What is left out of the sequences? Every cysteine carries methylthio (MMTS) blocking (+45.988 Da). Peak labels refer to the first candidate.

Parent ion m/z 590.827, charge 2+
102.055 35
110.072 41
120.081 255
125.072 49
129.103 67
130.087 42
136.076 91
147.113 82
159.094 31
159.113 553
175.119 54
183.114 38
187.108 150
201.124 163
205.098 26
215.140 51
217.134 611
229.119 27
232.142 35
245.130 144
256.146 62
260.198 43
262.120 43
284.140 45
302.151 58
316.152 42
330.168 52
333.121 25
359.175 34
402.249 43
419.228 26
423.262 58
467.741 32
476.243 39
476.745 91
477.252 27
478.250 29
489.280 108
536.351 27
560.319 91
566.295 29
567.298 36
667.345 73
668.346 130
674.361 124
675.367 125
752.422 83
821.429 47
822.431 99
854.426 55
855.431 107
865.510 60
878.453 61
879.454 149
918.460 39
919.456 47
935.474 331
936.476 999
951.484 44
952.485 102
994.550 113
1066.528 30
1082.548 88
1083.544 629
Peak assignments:
y1 +K	147.11
y2 +L	260.20
y3 +Y	423.26
y4 +L	536.35
y6 +SE	752.42
y7 +L	865.51
y8 +E	994.55
b2 +SV	187.11
b3 +E	316.15
y1-H2O	129.10
y1-NH3	130.09
a2	159.11
E immonium	102.06
Y immonium	136.08
Ranking:
  SVELSELYLK (confident, 99%)
Elemental formula: C54H89N11O18
Backbone bonds with an ion: 7 of 9
Taxon: Saccharomyces cerevisiae
Observed mass: 1179.639 Da
Order taken from the database: S1-V2, S5-E6

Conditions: Sample origin: Saccharomyces cerevisiae. For digestion, trypsin was used.